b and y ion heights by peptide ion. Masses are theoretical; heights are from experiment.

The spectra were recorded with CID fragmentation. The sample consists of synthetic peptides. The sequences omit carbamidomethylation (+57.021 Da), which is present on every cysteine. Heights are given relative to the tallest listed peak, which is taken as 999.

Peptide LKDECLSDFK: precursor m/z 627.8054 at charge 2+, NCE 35
242.186 102 b2
294.181 503 y2
323.647 2 b5^2
357.213 54 b3
385.181 4 y6^2
409.208 38 y3
423.705 3 b7^2
481.218 8 b8^2
486.256 39 b4
496.240 83 y4
554.753 5 b9^2
571.263 278 y9^2
609.324 76 y5
646.286 22 b5
759.371 71 b6
769.355 150 y6
846.403 46 b7
898.398 136 y7
961.430 999 b8
1013.424 813 y8
1108.498 78 b9
1141.519 6 y9

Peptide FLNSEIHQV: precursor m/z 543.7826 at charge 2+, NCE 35
246.145 49 y2
261.160 290 b2
313.169 177 y5^2
375.203 115 b3
383.204 218 y3
413.706 111 y7^2
421.214 24 b7^2
462.235 69 b4
470.248 57 y8^2
485.243 245 b8^2
496.288 422 y4
591.277 137 b5
625.330 116 y5
704.361 70 b6
712.362 272 y6
826.405 999 y7
841.420 48 b7
939.489 25 y8
969.479 10 b8

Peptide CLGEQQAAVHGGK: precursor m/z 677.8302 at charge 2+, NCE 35
204.134 29 y2
261.156 396 y3
274.122 186 b2
320.182 1 y7^2
331.143 200 b3
384.212 7 y8^2
398.215 729 y4
448.241 30 y9^2
460.186 231 b4
497.283 430 y5
541.273 659 y11^2
547.756 15 b10^2
568.320 545 y6
576.267 17 b11^2
588.245 133 b5
597.815 172 y12^2
604.777 95 b12^2
639.357 585 y7
716.303 107 b6
767.416 425 y8
787.340 132 b7
858.377 192 b8
895.474 503 y9
957.446 404 b9
1024.517 179 y10
1081.538 999 y11
1094.505 548 b10
1151.526 90 b11
1194.623 7 y12
1208.548 45 b12

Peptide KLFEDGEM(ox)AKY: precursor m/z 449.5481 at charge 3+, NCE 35
182.081 794 y1
195.131 2 b3^2
242.186 141 b2
259.652 22 b4^2
264.628 164 y4^2
310.176 219 y2
317.166 11 b5^2
329.149 17 y5^2
345.676 18 b6^2
357.660 49 y6^2
381.213 250 y3
389.255 111 b3
410.198 154 b7^2
415.173 23 y7^2
479.695 10 y8^2
483.715 133 b8^2
518.297 374 b4
519.234 285 b9^2
528.249 257 y4
553.229 49 y9^2
583.282 999 b10^2
633.324 31 b5
657.291 6 y5
690.346 20 b6
714.313 11 y6
819.388 39 b7
829.340 27 y7
958.382 1 y8
966.424 7 b8
1037.461 68 b9
1105.451 4 y9
1218.535 1 y10

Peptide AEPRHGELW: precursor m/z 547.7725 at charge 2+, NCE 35
201.087 45 b2
205.097 95 y1
296.154 3 b5^2
298.140 6 b3
318.181 103 y2
321.156 3 y5^2
389.186 132 b7^2
399.206 4 y6^2
445.728 423 b8^2
447.224 15 y3
447.733 999 y7^2
454.241 57 b4
504.245 16 y4
512.254 26 y8^2
591.300 44 b5
641.304 55 y5
648.321 21 b6
777.364 161 b7
797.405 10 y6
890.448 109 b8
894.458 211 y7